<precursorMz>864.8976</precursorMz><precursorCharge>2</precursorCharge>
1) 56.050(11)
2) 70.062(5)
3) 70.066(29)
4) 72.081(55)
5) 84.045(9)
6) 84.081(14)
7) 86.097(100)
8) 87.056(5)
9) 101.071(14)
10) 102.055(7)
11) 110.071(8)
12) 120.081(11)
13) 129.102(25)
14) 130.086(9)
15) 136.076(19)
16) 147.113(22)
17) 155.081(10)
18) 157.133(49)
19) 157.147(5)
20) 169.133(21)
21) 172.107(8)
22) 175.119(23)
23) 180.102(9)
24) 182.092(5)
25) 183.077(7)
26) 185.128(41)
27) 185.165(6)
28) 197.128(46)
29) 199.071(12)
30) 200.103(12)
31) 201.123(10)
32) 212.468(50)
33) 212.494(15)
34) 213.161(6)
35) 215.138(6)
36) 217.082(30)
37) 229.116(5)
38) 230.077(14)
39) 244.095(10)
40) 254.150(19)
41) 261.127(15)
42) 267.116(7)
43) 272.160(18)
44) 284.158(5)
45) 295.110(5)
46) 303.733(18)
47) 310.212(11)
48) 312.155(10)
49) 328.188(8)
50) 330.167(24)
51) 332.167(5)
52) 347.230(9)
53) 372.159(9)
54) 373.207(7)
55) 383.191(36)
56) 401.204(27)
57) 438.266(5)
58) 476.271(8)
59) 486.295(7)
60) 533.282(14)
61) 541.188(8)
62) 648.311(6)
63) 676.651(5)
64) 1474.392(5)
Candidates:
* ALSEIM(ox)FGSEDNMIR: probable
Chemical formula: C72H117N19O26S2
Theoretical neutral mass: 1727.7859 Da
Precursor error: -3.0 ppm
Bond coverage: 6 of 14
Species: Fructobacillus tropaeoli
Residues the ladder does not order: A1-L2, I5-E10, N12-I14
Peak annotations: 84.045 imm(E-H2O); 86.097 imm(L/I); 87.056 imm(N); 102.055 imm(E); 120.081 imm(F); 157.133 a2; 175.119 y1; 185.128 b2; 254.150 b3-H2O; 272.160 b3; 312.155 internal LSE-H2O; 330.167 internal LSE; 373.207 a4; 383.191 b4-H2O; 401.204 b4; 533.282 y4; 648.311 y5

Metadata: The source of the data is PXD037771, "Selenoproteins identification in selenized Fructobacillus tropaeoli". Source organism: Fructobacillus tropaeoli. The sample: strain: CRL 2034; material: cell-free extract; medium: MRSf; time: 24 h growth; extract: size-exclusion chromatography selenium peak fraction, trypsin digest. enzyme=trypsin. Acquisition details: instrument Q Exactive HF, fragmentation HCD.